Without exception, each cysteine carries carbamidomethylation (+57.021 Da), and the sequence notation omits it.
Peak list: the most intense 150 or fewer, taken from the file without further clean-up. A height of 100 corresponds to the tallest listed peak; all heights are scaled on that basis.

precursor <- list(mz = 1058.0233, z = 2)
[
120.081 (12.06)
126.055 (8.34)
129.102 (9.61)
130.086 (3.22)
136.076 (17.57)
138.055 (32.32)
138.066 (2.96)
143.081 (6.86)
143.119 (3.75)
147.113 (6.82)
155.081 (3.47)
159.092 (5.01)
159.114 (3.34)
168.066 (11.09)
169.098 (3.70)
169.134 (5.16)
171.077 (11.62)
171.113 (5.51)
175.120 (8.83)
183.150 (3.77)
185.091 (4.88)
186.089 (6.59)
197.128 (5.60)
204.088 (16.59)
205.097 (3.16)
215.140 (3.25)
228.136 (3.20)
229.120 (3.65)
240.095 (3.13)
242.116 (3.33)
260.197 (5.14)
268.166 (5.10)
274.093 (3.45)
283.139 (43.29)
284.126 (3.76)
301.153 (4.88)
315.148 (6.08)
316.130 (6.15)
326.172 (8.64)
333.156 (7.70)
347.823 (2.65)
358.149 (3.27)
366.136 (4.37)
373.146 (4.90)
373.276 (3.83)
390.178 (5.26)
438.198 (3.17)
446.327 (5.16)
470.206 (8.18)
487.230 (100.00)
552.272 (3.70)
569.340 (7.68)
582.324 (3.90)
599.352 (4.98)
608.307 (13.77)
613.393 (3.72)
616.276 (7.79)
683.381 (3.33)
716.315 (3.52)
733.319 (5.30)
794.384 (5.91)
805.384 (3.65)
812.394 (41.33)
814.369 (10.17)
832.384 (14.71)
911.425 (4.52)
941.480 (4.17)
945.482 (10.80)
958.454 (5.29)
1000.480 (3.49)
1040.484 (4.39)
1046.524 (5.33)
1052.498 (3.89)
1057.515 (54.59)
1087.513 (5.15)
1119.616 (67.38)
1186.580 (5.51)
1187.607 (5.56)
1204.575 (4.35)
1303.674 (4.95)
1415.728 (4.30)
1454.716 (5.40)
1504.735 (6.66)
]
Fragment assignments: imm. F (120.081), imm. W (159.092), y1 (205.097), int. SGP (242.116), int. PAV (268.166), int. PGQ (283.139), int. EPG (284.126), y2-18 (315.148), y2-17 (316.130), int. PVE (326.172), y2 (333.156), y3-17 (373.146), y3 (390.178), y4-17 (470.206), y4 (487.230), int. PVEPGQ (608.307), y5 (616.276), b8 (733.319), y7-18 (794.384), y7 (812.394), b9-18 (814.369), b9 (832.384), b10 (945.482), b11 (1046.524), y10-17 (1052.498), b13-18 (1186.580), b13 (1204.575), b14 (1303.674)
Interpretation: FDTGSGPAVLTSAVPVEPGQW
Assignment confidence: almost certain
PTMs: none; Elemental formula: C96H143N23O31; Precursor error: +0.0 ppm; Cleavages seen: 11 of 20; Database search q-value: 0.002; Source protein: Agrin (AGRN, O00468); Protein positions: 1434-1454; Organism: Homo sapiens; Order not shown by the fragments: F1-A8, S12-A13, P15-V16

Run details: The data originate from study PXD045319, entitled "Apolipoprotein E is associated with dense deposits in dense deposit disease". The sample was sourced from Homo sapiens. The sample: material: laser-microdissected glomeruli (FFPE kidney biopsy). Digestion protease: trypsin.